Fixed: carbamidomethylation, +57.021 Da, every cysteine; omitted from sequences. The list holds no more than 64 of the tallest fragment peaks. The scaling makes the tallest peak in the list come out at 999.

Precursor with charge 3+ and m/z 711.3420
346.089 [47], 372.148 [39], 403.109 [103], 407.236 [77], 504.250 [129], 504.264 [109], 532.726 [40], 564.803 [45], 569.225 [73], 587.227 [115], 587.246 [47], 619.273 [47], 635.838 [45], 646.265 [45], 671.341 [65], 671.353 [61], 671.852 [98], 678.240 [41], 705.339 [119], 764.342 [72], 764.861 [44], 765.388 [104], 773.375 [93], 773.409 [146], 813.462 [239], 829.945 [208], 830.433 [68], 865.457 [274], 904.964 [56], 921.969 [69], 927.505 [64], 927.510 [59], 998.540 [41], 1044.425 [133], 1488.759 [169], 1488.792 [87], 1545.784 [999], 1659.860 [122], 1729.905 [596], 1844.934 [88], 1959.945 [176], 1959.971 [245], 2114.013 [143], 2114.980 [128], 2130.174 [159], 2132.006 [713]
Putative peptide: GDN[Deamidated]DALGFANSAANPLVHYGK
Estimated confidence: probable, 90%
Other contenders: n/a
Modified residues: deamidation on N3; Formula: C93H138N26O32; Precursor error: +3.3 ppm; Precursor neutral mass: 2131.004 Da
Ions assigned: 504.25 -> y4, 813.46 -> y7, 407.24 -> y7^2, 927.51 -> y8, 998.54 -> y9, 635.84 -> y12^2, 671.35 -> y13^2, 1488.76 -> y14, 1545.78 -> y15, 773.41 -> y15^2, 829.95 -> y16^2, 1729.91 -> y17, 865.46 -> y17^2, 1844.93 -> y18, 1959.95 -> y19, 403.11 -> b4, 587.23 -> b6, 569.23 -> b6-18, 705.34 -> precursor-18^3, 2132.01 -> precursor, 346.09 -> internal DN[Deamidated]D, 671.85 -> y13^2+i

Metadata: Digestion: trypsin. The mass spectrometer was timsTOF HT.